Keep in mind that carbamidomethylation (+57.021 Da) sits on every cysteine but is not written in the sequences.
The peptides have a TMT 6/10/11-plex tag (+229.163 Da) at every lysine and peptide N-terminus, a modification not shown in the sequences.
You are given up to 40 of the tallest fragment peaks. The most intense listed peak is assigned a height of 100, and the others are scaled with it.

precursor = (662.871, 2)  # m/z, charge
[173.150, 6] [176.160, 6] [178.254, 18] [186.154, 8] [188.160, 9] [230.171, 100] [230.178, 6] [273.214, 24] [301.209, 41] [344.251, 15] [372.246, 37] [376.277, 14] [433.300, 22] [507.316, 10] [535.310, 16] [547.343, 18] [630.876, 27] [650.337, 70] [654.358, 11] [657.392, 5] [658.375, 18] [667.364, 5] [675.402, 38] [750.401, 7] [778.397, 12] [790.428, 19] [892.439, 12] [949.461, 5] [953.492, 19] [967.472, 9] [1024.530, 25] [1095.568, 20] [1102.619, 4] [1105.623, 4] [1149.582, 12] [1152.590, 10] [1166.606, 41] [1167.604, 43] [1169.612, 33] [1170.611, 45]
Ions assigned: 376.277 = y(1) +K, 433.300 = y(2) +G, 547.343 = y(3) +N, 675.402 = y(4) +Q, 790.428 = y(5) +D, 953.492 = y(6) +Y, 1024.530 = y(7) +A, 301.209 = b(1) +A, 372.246 = b(2) +A, 535.310 = b(3) +Y, 650.337 = b(4) +D, 778.397 = b(5) +Q, 892.439 = b(6) +N, 949.461 = b(7) +G, 657.392 = y(4)-H2O, 658.375 = y(4)-NH3, 273.214 = a(1), 344.251 = a(2), 507.316 = a(3), 750.401 = a(5), 654.358 = parent-NH3++, 230.171 = cleaved tag
Best candidate: AAYDQNGK
Est. probability: 99%
Mods: only the fixed ones
Intensity explained: 64%
Backbone bonds with an ion: 7 of 7
Taxon: Desulfitobacterium hafniense
Precursor neutral mass: 1323.727 Da
Residues the ladder does not order: none

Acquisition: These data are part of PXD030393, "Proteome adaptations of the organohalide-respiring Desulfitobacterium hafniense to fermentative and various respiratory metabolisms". This one is from Desulfitobacterium hafniense DCB-2. Sample details: strain: DCB-2; material: cells; extract: OFF-Gel peptide fraction; fraction: 05. Digested with trypsin. The peptide ions were fragmented by HCD; the mass spectrometer was Orbitrap Fusion Lumos.